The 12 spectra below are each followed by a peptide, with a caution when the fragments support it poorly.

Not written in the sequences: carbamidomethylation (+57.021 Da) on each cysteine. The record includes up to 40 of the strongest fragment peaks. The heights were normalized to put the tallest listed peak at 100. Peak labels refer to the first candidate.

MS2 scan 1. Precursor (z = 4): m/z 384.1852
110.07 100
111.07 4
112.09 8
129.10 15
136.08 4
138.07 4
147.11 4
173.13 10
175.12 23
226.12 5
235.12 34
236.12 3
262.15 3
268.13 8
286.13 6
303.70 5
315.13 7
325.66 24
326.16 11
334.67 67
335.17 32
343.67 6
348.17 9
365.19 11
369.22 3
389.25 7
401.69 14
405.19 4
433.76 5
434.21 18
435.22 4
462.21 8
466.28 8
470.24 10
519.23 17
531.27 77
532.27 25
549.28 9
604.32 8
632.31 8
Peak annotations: none
Peptide: unidentified

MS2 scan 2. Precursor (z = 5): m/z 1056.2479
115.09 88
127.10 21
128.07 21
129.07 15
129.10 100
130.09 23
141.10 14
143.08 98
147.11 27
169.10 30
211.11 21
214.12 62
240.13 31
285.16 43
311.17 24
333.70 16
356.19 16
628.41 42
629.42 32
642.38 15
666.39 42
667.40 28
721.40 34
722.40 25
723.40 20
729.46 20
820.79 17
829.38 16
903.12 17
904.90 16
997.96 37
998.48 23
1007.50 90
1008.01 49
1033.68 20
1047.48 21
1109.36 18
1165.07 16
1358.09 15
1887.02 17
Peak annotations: none
Peptide: unassigned

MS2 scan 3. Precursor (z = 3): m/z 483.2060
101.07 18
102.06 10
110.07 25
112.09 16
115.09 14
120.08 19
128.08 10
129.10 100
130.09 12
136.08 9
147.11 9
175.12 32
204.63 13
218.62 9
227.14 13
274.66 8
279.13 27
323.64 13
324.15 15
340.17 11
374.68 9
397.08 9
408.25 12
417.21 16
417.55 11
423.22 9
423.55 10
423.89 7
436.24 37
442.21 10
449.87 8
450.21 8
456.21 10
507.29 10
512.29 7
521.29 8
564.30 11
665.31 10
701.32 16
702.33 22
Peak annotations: none
Peptide: unidentified

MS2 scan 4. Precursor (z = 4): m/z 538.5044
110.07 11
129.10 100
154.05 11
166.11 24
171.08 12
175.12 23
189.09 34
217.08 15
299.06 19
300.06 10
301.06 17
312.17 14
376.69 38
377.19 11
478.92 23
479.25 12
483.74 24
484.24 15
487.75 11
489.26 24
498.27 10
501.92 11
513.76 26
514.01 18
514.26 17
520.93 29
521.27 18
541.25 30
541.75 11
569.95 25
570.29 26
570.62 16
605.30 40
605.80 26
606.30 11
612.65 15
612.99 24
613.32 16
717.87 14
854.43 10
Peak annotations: none
Peptide: unidentified

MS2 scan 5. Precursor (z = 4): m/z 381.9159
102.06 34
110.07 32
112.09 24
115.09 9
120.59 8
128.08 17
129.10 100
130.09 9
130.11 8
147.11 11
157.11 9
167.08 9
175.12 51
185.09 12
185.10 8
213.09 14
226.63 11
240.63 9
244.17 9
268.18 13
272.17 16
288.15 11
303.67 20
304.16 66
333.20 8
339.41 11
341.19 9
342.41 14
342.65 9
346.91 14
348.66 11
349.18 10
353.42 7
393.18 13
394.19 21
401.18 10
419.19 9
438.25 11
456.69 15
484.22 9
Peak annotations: none
Peptide: no confident match

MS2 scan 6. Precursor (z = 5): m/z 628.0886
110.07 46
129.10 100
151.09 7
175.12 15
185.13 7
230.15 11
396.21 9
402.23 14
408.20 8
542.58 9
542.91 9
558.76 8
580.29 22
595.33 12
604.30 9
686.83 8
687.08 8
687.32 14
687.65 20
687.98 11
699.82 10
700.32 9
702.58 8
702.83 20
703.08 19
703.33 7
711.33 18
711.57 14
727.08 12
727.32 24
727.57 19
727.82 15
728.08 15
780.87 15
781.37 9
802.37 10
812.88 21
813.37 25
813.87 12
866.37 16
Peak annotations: none
Peptide: no peptide assigned

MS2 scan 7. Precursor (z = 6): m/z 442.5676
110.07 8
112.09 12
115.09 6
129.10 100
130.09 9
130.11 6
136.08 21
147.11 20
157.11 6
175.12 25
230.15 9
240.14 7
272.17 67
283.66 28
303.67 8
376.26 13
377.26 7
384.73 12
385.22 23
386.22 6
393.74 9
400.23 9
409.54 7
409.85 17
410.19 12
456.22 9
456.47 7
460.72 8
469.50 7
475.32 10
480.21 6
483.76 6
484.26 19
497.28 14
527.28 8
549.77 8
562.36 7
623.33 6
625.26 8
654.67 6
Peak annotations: none
Peptide: unidentified

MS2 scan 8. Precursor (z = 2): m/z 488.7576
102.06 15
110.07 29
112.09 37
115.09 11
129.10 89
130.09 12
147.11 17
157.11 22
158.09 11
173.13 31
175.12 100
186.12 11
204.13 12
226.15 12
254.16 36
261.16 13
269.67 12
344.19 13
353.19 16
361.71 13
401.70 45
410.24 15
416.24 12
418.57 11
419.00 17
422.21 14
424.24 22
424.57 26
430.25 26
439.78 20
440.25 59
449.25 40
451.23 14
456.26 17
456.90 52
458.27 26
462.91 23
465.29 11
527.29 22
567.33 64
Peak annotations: none
Peptide: unassigned

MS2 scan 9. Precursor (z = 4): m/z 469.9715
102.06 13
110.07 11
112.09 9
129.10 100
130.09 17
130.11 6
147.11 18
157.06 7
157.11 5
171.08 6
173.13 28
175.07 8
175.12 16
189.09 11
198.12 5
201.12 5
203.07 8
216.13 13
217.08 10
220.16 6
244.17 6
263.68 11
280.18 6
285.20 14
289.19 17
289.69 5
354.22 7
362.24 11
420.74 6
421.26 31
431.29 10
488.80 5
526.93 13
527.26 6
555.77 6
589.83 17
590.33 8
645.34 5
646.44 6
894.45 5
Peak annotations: none
Peptide: unassigned

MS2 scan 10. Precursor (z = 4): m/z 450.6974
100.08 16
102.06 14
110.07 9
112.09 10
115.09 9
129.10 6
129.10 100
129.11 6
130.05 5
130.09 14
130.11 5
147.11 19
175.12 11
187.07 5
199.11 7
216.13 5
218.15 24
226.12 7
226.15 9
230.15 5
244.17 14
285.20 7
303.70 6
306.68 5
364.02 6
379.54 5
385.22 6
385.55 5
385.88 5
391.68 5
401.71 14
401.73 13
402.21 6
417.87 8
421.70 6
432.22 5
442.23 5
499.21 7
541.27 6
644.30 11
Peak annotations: none
Peptide: none found

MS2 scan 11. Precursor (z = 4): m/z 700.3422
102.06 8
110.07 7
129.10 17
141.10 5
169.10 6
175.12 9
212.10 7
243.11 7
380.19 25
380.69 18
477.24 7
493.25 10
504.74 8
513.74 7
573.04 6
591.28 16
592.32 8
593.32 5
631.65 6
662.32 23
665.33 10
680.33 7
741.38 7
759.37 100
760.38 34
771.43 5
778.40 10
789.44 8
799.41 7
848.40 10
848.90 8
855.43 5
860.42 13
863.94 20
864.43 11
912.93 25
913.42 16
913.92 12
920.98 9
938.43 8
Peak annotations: none
Peptide: unknown

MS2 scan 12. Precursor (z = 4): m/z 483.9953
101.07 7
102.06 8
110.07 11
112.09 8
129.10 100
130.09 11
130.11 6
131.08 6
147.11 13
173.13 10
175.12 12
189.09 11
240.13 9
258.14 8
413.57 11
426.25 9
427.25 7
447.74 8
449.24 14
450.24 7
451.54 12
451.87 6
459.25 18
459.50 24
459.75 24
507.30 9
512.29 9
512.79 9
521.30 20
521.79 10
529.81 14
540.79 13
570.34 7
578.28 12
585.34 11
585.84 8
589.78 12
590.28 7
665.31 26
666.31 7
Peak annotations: none
Peptide: not identified

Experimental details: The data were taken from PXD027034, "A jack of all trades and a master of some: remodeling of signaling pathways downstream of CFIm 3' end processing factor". Organism: Homo sapiens. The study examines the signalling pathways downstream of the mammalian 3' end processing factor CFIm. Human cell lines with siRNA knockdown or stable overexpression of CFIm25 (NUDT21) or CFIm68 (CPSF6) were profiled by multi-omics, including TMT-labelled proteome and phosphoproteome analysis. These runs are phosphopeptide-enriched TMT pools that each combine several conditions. What were the spectra measured on? Q Exactive HF. Low-resolution MS/MS; allow 0.5 m/z on fragment masses.